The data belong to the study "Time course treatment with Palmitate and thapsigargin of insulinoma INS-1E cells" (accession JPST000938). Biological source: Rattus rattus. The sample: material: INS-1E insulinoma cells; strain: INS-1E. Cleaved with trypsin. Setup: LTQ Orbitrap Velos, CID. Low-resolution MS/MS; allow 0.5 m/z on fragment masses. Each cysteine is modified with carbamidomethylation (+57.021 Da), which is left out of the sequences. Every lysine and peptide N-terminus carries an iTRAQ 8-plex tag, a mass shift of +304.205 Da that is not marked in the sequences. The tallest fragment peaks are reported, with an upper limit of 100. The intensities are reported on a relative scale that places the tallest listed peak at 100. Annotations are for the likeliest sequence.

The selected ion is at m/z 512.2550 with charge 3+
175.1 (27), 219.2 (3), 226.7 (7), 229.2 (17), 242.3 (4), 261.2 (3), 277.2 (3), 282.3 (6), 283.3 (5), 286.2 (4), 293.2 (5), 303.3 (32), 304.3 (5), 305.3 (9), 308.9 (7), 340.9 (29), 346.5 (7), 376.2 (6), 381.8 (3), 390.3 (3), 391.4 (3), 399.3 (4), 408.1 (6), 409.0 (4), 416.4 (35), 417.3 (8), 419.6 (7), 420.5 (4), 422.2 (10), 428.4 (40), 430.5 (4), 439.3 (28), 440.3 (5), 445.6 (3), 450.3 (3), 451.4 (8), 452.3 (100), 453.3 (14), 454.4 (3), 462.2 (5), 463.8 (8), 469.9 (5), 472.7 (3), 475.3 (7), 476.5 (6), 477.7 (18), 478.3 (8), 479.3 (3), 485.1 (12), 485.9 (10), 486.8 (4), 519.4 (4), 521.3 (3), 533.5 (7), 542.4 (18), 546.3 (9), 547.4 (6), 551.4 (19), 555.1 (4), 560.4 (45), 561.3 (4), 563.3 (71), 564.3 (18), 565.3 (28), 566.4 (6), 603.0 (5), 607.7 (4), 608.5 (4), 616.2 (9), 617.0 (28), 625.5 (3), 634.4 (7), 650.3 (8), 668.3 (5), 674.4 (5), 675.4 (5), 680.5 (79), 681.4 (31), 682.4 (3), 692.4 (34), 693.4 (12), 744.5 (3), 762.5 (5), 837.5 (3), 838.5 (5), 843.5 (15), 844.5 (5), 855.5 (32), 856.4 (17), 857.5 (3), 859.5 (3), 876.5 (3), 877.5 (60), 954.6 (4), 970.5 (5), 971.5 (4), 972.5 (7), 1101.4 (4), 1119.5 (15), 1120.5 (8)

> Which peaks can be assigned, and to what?
- 175.1: y1+
- 303.3: y2+
- 416.4: y3+
- 563.3: y4+
- 282.3: y4++
- 692.4: y5+
- 855.5: y6+
- 428.4: y6++
- 970.5: y7+
- 542.4: y8++
- 452.3: b1+
- 565.3: b2+
- 680.5: b3+
- 340.9: b3++
- 843.5: b4+
- 422.2: b4++
- 972.5: b5+
- 1119.5: b6+
- 560.4: b6++
- 617.0: b7++
- 286.2: y2-NH3+
- 399.3: y3-NH3+
- 546.3: y4-NH3+
- 551.4: b6-H2O++
- 417.3: y3+ 13C
- 453.3: b1+ 13C
- 564.3: y4+ 13C
- 566.4: b2+ 13C
- 681.4: b3+ 13C
- 693.4: y5+ 13C
- 844.5: b4+ 13C
- 856.4: y6+ 13C
- 971.5: y7+ 13C
- 1120.5: b6+ 13C

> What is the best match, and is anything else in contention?
1. M(ox)LDYEM(ox)LQR (confidence 99%)

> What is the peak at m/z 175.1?
m/z 175.1 is y1+: the last residue (R), charge 1+.

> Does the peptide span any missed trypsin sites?
It has none.